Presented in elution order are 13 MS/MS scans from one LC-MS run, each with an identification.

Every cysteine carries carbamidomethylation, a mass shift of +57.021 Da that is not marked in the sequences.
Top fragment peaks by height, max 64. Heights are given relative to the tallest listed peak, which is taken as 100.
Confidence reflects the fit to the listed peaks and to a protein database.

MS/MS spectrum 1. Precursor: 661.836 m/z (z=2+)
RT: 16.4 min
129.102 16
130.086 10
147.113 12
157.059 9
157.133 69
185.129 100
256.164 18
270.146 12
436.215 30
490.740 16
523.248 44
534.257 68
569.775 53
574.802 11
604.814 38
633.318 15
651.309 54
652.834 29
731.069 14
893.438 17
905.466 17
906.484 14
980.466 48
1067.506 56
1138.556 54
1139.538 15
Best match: ALASSK(gg)QSSSSR, 99%
Protein: Activated RNA polymerase II transcriptional coactivator p15 (Sub1, P11031) | Location: 48-59 | Taxon: Mus musculus | Neutral mass: 1321.657 Da
Fragment ions: {"436.22": "y_4+", "523.25": "y_5+", "651.31": "y_6+", "893.44": "y_7+", "980.47": "y_8+", "490.74": "y_8++", "1067.51": "y_9+", "534.26": "y_9++", "1138.56": "y_10+", "569.78": "y_10++", "185.13": "b_2+", "256.16": "b_3+", "157.13": "a_2+", "652.83": "prec-H2O++"}

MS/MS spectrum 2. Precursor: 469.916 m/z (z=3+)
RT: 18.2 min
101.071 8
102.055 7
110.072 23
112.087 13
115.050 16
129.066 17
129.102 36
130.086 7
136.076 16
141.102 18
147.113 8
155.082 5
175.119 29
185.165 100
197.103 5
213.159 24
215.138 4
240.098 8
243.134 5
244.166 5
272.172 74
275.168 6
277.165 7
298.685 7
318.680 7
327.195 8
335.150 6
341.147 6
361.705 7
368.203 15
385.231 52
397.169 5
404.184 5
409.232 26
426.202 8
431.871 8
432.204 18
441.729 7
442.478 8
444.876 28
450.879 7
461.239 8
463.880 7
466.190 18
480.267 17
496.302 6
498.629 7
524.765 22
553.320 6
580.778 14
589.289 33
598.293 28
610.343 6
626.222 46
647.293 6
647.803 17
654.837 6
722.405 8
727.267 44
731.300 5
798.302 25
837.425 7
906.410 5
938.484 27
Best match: VIEQTDK(gg)AHPR, 99%
Protein: Hypoxia-inducible factor 1-alpha (Hif1a, Q61221) | Location: 687-697 | Taxon: Mus musculus | Neutral mass: 1406.726 Da
Fragment ions: {"175.12": "y_1+", "272.17": "y_2+", "409.23": "y_3+", "480.27": "y_4+", "722.41": "y_5+", "361.71": "y_5++", "837.43": "y_6+", "938.48": "y_7+", "598.29": "y_9++", "654.84": "y_10++", "213.16": "b_2+", "524.77": "y_8-H2O++", "589.29": "y_9-H2O++", "185.17": "a_2+", "215.14": "internal IE-CO", "243.13": "internal IE", "101.07": "immonium Q", "102.06": "immonium E", "110.07": "immonium H", "112.09": "immonium R-NH3"}

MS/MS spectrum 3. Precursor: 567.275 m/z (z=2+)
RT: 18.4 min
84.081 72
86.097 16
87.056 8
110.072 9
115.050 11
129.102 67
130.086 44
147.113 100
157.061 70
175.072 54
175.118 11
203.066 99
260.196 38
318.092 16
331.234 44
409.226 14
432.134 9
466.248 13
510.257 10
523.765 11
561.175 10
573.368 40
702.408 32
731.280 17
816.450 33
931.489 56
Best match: SDDNEK(gg)ALK, 99%
Protein: Adenylate kinase 2, mitochondrial (Ak2, Q9WTP6) | Location: 176-184 | Taxon: Mus musculus | Neutral mass: 1132.535 Da
Fragment ions: {"147.11": "y_1+", "260.20": "y_2+", "331.23": "y_3+", "573.37": "y_4+", "702.41": "y_5+", "816.45": "y_6+", "931.49": "y_7+", "466.25": "y_7++", "523.77": "y_8++", "203.07": "b_2+", "318.09": "b_3+", "432.13": "b_4+", "561.18": "b_5+", "129.10": "y_1-H2O+", "130.09": "y_1-NH3+", "175.07": "a_2+", "84.08": "immonium K-NH3", "86.10": "immonium L/I", "87.06": "immonium N"}

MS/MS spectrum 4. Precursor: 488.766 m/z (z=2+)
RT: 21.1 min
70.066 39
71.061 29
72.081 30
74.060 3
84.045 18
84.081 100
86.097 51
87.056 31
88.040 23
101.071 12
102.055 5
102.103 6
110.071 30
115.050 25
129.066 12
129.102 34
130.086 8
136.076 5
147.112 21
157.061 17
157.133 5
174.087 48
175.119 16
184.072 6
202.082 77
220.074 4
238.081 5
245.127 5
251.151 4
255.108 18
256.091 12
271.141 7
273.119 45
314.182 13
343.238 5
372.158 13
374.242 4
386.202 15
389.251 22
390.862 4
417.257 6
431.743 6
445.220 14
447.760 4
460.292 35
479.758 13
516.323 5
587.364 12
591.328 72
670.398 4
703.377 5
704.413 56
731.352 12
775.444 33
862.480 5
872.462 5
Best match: NSALMAK(gg)K, 99%
Protein: Pleiotropic regulator 1 (Plrg1, Q922V4) | Location: 173-180 | Taxon: Mus musculus | Neutral mass: 975.517 Da
Fragment ions: {"147.11": "y_1+", "389.25": "y_2+", "460.29": "y_3+", "591.33": "y_4+", "704.41": "y_5+", "775.44": "y_6+", "862.48": "y_7+", "431.74": "y_7++", "202.08": "b_2+", "273.12": "b_3+", "386.20": "b_4+", "129.10": "y_1-H2O+", "130.09": "y_1-NH3+", "184.07": "b_2-H2O+", "255.11": "b_3-H2O+", "256.09": "b_3-NH3+", "87.06": "a_1+", "174.09": "a_2+", "245.13": "a_3+", "479.76": "prec-H2O++", "314.18": "internal AK(gg)", "445.22": "internal MAK(gg)", "84.08": "immonium K-NH3", "86.10": "immonium L/I"}

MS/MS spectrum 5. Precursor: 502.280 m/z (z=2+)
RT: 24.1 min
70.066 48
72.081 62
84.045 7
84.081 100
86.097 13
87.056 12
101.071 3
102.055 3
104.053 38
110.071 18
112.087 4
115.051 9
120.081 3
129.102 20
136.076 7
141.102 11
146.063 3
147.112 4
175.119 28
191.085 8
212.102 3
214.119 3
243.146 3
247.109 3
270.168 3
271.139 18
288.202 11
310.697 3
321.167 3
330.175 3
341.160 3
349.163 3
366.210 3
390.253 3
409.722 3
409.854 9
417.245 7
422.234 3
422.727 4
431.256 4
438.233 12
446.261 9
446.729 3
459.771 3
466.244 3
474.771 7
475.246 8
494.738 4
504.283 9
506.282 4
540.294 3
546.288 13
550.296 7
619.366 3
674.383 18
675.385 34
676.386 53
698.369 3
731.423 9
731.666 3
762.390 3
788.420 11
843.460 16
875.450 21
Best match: KSK(gg)EEIR, 95%
Protein: DnaJ homolog subfamily C member 25 (Dnajc25, A2ALW5) | Location: 206-212 | Taxon: Mus musculus | Neutral mass: 1002.545 Da
Fragment ions: {"175.12": "y_1+", "288.20": "y_2+", "417.25": "y_3+", "546.29": "y_4+", "788.42": "y_5+", "875.45": "y_6+", "438.23": "y_6++", "84.05": "immonium E-H2O", "84.08": "immonium K-NH3", "86.10": "immonium L/I", "102.06": "immonium E", "112.09": "immonium R-NH3"}

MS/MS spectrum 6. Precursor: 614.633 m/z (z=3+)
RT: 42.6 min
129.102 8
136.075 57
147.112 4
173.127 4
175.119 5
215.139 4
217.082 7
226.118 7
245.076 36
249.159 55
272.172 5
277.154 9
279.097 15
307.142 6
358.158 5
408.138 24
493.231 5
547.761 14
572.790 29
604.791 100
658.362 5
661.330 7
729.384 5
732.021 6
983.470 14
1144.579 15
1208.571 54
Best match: IYDEIPQSK(gg)M(ox)LSCK, 90%
Protein: SLAM family member 5 (Cd84, Q18PI6) | Location: 279-292 | Taxon: Mus musculus | Neutral mass: 1840.877 Da
Fragment ions: {"147.11": "y_1+", "307.14": "y_2+", "983.47": "y_7+", "1208.57": "y_9+", "604.79": "y_9++", "661.33": "y_10++", "277.15": "b_2+", "129.10": "y_1-H2O+", "1144.58": "y_9-CH4SO+", "572.79": "y_9-CH4SO++", "249.16": "a_2+", "217.08": "internal DE-CO", "226.12": "internal PQ", "245.08": "internal DE", "279.10": "internal YD", "358.16": "internal DEI", "408.14": "internal YDE", "136.08": "immonium Y"}

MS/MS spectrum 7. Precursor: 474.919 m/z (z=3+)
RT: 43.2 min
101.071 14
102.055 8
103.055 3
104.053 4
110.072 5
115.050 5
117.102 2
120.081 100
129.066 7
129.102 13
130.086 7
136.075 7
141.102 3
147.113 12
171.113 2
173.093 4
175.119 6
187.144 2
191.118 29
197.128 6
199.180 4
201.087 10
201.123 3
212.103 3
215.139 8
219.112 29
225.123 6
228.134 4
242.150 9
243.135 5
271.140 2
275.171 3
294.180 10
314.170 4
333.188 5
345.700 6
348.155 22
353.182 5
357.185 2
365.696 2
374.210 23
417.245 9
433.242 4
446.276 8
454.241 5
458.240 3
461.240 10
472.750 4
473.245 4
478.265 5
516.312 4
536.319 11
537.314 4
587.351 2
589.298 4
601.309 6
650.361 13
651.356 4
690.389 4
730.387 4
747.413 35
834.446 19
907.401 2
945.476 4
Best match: FAELQSPNK(gg)FK, 99%
Protein: Cytosolic non-specific dipeptidase (Cndp2, Q9D1A2) | Location: 365-375 | Taxon: Mus musculus | Neutral mass: 1421.735 Da
Fragment ions: {"147.11": "y_1+", "294.18": "y_2+", "536.32": "y_3+", "650.36": "y_4+", "747.41": "y_5+", "374.21": "y_5++", "834.45": "y_6+", "219.11": "b_2+", "348.16": "b_3+", "461.24": "b_4+", "589.30": "b_5+", "129.10": "y_1-H2O+", "130.09": "y_1-NH3+", "730.39": "y_5-NH3+", "365.70": "y_5-NH3++", "945.48": "y_7-NH3+", "472.75": "y_7-H2O++", "473.25": "y_7-NH3++", "191.12": "a_2+", "433.24": "a_4+", "173.09": "internal AE-CO", "201.09": "internal AE", "212.10": "internal PN", "215.14": "internal EL-CO", "225.12": "internal EL-H2O", "242.15": "internal LQ", "243.14": "internal EL", "314.17": "internal AEL", "357.19": "internal NK(gg)", "454.24": "internal PNK(gg)", "601.31": "internal PNK(gg)F", "101.07": "immonium Q", "102.06": "immonium E", "120.08": "immonium F"}

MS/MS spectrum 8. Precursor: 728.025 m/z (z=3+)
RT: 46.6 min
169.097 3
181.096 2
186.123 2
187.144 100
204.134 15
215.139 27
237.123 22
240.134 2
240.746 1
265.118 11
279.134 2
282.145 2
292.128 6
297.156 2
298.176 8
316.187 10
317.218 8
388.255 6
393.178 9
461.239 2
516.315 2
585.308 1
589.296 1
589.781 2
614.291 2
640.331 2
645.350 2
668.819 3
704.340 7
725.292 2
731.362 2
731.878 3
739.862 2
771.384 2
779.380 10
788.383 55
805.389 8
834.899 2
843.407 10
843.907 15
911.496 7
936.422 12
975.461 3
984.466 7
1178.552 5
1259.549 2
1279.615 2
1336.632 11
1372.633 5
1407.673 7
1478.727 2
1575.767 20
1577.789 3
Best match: TITYQPAAGTK(gg)MCEQALGK, 99%
Protein: Serine/threonine-protein kinase PLK2 (Plk2, P53351) | Location: 6-24 | Taxon: Mus musculus | Neutral mass: 2181.053 Da
Fragment ions: {"204.13": "y_2+", "317.22": "y_3+", "388.26": "y_4+", "516.32": "y_5+", "645.35": "y_6+", "805.39": "y_7+", "936.42": "y_8+", "1178.55": "y_9+", "589.78": "y_9++", "1279.62": "y_10+", "1336.63": "y_11+", "668.82": "y_11++", "1407.67": "y_12+", "704.34": "y_12++", "1478.73": "y_13+", "739.86": "y_13++", "1575.77": "y_14+", "788.38": "y_14++", "984.47": "y_17++", "215.14": "b_2+", "316.19": "b_3+", "186.12": "y_2-H2O+", "779.38": "y_14-H2O++", "843.41": "y_15-H2O++", "843.91": "y_15-NH3++", "975.46": "y_17-H2O++", "298.18": "b_3-H2O+", "461.24": "b_4-H2O+", "589.30": "b_5-H2O+", "187.14": "a_2+", "169.10": "internal PA", "237.12": "internal TY-CO", "240.13": "internal PAA", "265.12": "internal TY", "292.13": "internal YQ", "297.16": "internal QPA", "393.18": "internal TYQ"}

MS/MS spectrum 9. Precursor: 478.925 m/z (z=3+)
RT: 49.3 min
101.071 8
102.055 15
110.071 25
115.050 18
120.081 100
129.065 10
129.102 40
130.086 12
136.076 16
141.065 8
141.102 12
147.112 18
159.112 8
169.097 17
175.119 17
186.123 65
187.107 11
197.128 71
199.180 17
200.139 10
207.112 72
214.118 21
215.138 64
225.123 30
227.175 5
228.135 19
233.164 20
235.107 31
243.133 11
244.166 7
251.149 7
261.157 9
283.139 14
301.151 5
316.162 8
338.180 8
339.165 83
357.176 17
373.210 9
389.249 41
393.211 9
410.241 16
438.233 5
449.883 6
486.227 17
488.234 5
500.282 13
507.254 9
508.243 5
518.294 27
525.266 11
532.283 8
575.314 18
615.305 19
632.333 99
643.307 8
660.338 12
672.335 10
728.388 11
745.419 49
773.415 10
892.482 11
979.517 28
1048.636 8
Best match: ELNVSFINEK(gg)K, 99%
Neutral mass: 1433.753 Da
Fragment ions: {"147.11": "y_1+", "389.25": "y_2+", "518.29": "y_3+", "632.33": "y_4+", "745.42": "y_5+", "373.21": "y_5++", "892.48": "y_6+", "979.52": "y_7+", "243.13": "b_2+", "357.18": "b_3+", "129.10": "y_1-H2O+", "130.09": "y_1-NH3+", "500.28": "y_3-H2O+", "615.31": "y_4-NH3+", "728.39": "y_5-NH3+", "225.12": "b_2-H2O+", "339.17": "b_3-H2O+", "438.23": "b_4-H2O+", "525.27": "b_5-H2O+", "672.34": "b_6-H2O+", "102.06": "a_1+", "215.14": "a_2+", "159.11": "internal VS-CO", "169.10": "internal VS-H2O", "186.12": "internal NV-CO", "187.11": "internal VS", "200.14": "internal LN-CO", "207.11": "internal SF-CO", "214.12": "internal NV", "228.14": "internal LN", "233.16": "internal FI-CO", "235.11": "internal SF", "261.16": "internal FI", "283.14": "internal NVS-H2O", "301.15": "internal NVS", "486.23": "internal NEK(gg)", "120.08": "immonium F"}

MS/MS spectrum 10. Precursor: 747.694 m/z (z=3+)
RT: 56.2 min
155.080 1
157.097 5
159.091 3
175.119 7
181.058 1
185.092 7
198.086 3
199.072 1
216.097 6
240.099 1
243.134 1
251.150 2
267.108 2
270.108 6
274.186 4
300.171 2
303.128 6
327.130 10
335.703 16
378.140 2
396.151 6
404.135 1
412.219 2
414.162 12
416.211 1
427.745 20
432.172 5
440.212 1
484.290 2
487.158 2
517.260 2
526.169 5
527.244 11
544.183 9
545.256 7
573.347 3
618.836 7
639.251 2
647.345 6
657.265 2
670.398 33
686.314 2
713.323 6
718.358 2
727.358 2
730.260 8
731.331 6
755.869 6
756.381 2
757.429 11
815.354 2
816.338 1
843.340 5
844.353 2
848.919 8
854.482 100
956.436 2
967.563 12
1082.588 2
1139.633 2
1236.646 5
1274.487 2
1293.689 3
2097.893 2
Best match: ESSQLWGCGPGDLPSPGK(gg)VR, 99%
Protein: Krueppel-like factor 6 (Klf6, O08584) | Location: 157-176 | Taxon: Mus musculus | Neutral mass: 2240.060 Da
Fragment ions: {"175.12": "y_1+", "274.19": "y_2+", "573.35": "y_4+", "670.40": "y_5+", "335.70": "y_5++", "757.43": "y_6+", "854.48": "y_7+", "427.75": "y_7++", "967.56": "y_8+", "484.29": "y_8++", "1082.59": "y_9+", "618.84": "y_11++", "1293.69": "y_12+", "647.35": "y_12++", "727.36": "y_13++", "755.87": "y_14++", "848.92": "y_15++", "432.17": "b_4+", "545.26": "b_5+", "731.33": "b_6+", "718.36": "y_13-H2O++", "199.07": "b_2-H2O+", "414.16": "b_4-H2O+", "527.24": "b_5-H2O+", "713.32": "b_6-H2O+", "517.26": "a_5+", "155.08": "internal GP", "157.10": "internal PS-CO", "185.09": "internal PS", "198.09": "internal SQ-H2O", "216.10": "internal SQ", "270.11": "internal PGD", "300.17": "internal LW", "303.13": "internal SSQ", "327.13": "internal GPGD", "404.14": "internal WGC", "416.21": "internal SSQL", "159.09": "immonium W"}

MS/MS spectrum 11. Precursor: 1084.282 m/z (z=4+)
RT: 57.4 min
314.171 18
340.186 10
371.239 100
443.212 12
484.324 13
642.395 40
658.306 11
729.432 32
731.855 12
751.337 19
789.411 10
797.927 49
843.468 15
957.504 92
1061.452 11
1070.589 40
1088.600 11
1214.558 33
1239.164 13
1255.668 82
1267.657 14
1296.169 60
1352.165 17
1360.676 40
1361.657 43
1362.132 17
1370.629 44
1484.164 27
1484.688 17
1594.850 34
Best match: LEAEQSANSK(gg)EEALEGGGEDRLPSQPEIGQLNNSGTLPVR, 90%
Protein: DNA annealing helicase and endonuclease ZRANB3 (Zranb3, Q6NZP1) | Location: 686-725 | Taxon: Mus musculus | Neutral mass: 4333.099 Da
Fragment ions: {"371.24": "y_3+", "484.32": "y_4+", "642.40": "y_6+", "729.43": "y_7+", "843.47": "y_8+", "957.50": "y_9+", "1070.59": "y_10+", "1255.67": "y_12+", "1594.85": "y_15+", "797.93": "y_15++", "1088.60": "y_20++", "1239.16": "y_23++", "1267.66": "y_24++", "1296.17": "y_25++", "1360.68": "y_26++", "314.17": "b_3+", "443.21": "b_4+", "658.31": "b_6+", "751.34": "b_13++", "1214.56": "b_22++", "1370.63": "b_25++", "789.41": "y_15-NH3++", "1352.17": "y_26-NH3++", "1361.66": "b_25-H2O++", "1362.13": "b_25-NH3++", "340.19": "internal PEI"}

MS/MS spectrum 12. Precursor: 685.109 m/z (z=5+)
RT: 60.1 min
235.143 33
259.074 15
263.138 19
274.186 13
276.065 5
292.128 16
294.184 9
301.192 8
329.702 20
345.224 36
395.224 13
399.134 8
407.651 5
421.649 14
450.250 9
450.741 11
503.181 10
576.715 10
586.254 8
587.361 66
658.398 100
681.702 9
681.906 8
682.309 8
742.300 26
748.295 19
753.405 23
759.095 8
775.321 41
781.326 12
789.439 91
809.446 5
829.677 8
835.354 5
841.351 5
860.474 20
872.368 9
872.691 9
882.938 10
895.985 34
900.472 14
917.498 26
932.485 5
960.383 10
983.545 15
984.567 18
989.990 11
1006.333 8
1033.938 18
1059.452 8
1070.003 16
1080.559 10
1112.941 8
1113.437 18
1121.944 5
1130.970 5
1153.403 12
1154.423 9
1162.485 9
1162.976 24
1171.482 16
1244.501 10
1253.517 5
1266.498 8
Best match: QM(ox)GTECHYFICDVGNREEVYQMAK(gg)AVR, 90%
Protein: Short-chain dehydrogenase/reductase 3 (Dhrs3, O88876) | Location: 85-111 | Taxon: Mus musculus | Neutral mass: 3420.509 Da
Fragment ions: {"274.19": "y_2+", "345.22": "y_3+", "587.36": "y_4+", "294.18": "y_4++", "658.40": "y_5+", "329.70": "y_5++", "789.44": "y_6+", "395.22": "y_6++", "917.50": "y_7+", "1080.56": "y_8+", "882.94": "y_14++", "932.49": "y_15++", "989.99": "y_16++", "1070.00": "y_17++", "1121.94": "b_18++", "748.30": "b_18+++", "1171.48": "b_19++", "781.33": "b_19+++", "900.47": "y_7-NH3+", "450.74": "y_7-NH3++", "259.07": "b_2-NH3+", "421.65": "b_7-H2O++", "1006.33": "b_8-NH3+", "503.18": "b_8-H2O++", "1153.40": "b_9-NH3+", "576.72": "b_9-H2O++", "1266.50": "b_10-NH3+", "1112.94": "b_18-H2O++", "1113.44": "b_18-NH3++", "1162.49": "b_19-H2O++", "1162.98": "b_19-NH3++", "1244.50": "b_20-NH3++", "681.70": "prec-NH3^5", "235.14": "internal VY-CO", "263.14": "internal VY", "276.07": "internal CD", "292.13": "internal YQ", "681.91": "prec-NH3^5 iso1"}

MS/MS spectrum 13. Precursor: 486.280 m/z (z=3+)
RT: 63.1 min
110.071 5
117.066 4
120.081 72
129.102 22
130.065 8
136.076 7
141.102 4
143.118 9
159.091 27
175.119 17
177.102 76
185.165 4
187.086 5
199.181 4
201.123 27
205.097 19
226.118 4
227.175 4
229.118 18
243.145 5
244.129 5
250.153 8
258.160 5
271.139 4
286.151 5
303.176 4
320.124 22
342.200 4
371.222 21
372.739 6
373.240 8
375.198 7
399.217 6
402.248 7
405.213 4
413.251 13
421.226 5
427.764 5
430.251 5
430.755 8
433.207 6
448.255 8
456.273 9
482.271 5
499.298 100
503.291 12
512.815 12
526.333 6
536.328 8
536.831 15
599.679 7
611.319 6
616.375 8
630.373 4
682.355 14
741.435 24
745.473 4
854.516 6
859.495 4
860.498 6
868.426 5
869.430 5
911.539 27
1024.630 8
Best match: GFDILGIK(gg)PVQR, 99%
Protein: Arginine--tRNA ligase, cytoplasmic (Rars1, Q9D0I9) | Location: 648-659 | Taxon: Mus musculus | Neutral mass: 1455.818 Da
Fragment ions: {"175.12": "y_1+", "303.18": "y_2+", "402.25": "y_3+", "499.30": "y_4+", "250.15": "y_4++", "741.44": "y_5+", "371.22": "y_5++", "854.52": "y_6+", "427.76": "y_6++", "911.54": "y_7+", "456.27": "y_7++", "1024.63": "y_8+", "512.82": "y_8++", "205.10": "b_2+", "320.12": "b_3+", "433.21": "b_4+", "286.15": "y_2-NH3+", "482.27": "y_4-NH3+", "187.09": "b_2-H2O+", "177.10": "a_2+", "405.21": "a_4+", "199.18": "internal IL-CO", "201.12": "internal DI-CO", "227.18": "internal IL", "229.12": "internal DI", "342.20": "internal DIL", "413.25": "internal GIK(gg)", "526.33": "internal LGIK(gg)", "120.08": "immonium F"}

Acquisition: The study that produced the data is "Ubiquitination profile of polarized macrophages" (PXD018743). Sample: Mus musculus. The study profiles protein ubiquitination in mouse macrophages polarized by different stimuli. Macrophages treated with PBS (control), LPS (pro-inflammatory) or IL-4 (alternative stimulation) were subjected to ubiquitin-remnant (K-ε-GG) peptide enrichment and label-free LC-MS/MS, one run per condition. Recorded for this sample: material: macrophages; treatment: interleukin-4; extract: K-ε-GG ubiquitin remnant peptide enrichment. Peptides were generated by digestion with trypsin. Acquisition details: instrument Q Exactive, fragmentation HCD.